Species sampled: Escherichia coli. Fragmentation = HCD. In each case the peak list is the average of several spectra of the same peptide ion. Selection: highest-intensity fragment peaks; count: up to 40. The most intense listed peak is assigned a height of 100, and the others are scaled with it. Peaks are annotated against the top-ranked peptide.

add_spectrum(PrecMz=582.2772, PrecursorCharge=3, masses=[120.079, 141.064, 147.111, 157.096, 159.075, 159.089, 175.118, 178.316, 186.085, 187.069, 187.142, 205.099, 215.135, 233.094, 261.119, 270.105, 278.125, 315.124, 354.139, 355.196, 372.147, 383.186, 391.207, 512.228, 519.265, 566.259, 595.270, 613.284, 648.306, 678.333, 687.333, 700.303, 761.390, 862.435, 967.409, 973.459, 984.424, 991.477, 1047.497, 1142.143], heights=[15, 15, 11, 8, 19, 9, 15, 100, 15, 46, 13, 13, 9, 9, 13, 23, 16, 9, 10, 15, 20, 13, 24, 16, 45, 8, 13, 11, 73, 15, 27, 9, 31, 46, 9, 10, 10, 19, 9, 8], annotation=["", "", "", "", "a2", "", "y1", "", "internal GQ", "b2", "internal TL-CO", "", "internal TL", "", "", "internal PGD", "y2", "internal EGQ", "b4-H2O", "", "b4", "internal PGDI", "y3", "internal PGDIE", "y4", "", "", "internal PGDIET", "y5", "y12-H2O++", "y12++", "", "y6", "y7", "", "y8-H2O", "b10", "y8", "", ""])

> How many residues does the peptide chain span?
Peptide length = 16 residues.

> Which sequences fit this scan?
1) GEGQPGDIETLEQLCR [0.99]

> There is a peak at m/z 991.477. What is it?
m/z 991.477 is due to y8, that is, the last 8 residues (ETLEQLCR), charge 1+.